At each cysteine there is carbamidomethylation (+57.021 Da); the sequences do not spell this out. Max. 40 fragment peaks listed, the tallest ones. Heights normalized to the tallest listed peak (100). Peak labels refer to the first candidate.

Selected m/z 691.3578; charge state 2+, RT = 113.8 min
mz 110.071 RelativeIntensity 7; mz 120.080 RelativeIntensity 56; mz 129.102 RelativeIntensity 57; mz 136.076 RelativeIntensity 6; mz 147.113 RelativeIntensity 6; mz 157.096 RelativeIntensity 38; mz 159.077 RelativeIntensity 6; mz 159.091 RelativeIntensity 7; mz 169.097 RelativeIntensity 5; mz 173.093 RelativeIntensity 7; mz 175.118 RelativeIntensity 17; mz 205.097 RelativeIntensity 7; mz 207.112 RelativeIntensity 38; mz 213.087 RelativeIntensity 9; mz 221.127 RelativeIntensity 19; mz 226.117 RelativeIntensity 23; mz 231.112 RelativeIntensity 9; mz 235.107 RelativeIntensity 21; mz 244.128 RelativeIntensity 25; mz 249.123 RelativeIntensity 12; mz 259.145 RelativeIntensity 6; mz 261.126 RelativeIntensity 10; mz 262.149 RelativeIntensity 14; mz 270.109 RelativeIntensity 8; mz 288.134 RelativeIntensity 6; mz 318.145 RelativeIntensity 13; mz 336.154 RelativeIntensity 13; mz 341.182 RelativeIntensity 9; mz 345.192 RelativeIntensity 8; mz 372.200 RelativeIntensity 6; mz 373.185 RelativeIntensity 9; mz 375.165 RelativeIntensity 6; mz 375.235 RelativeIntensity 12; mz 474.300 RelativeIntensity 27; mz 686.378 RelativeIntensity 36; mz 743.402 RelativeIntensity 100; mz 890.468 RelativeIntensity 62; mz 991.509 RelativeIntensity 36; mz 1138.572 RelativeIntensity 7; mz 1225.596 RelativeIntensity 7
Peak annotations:
- y1, 175.12
- y2, 262.15
- y3, 375.24
- y4, 474.30
- y6, 686.38
- y7, 743.40
- y7++, 372.20
- y8, 890.47
- y9, 991.51
- y10, 1138.57
- b2, 157.10
- b3, 244.13
- b3-H2O, 226.12
- b4-H2O, 373.19
- a2, 129.10
- FG internal, 205.10
- SF-CO internal, 207.11
- PD internal, 213.09
- FT-CO internal, 221.13
- FT-H2O internal, 231.11
- SF internal, 235.11
- FT internal, 249.12
- GPD internal, 270.11
- SFT-H2O internal, 318.15
- SFT internal, 336.15
- Imm-F, 120.08
Likeliest peptide: GVSFTFGPDVISR
Estimated confidence: 0.99
Molecular formula: C63H96N16O19 | Calculated mass: 1380.7038 Da | Error: -2.0 ppm | Share of listed intensity explained: 88% | Bonds covered: 10 of 12 | From protein: Serine/threonine-protein phosphatase (DASC09_003850, A0AAV5QF20) | Location: 222-234 | Precursor neutral mass: 1380.701 Da

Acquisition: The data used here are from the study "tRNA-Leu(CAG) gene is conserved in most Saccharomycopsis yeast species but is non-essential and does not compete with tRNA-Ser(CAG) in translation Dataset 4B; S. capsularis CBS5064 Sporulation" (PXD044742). The analysed material came from Saccharomycopsis capsularis. Recorded for this sample: strain: CBS 5064; material: cells; treatment: sporulation conditions; medium: YM agar; time: 24 days at 25 °C. Enzymatic digestion was performed using trypsin. Fragmentation by HCD; spectra measured on Q Exactive.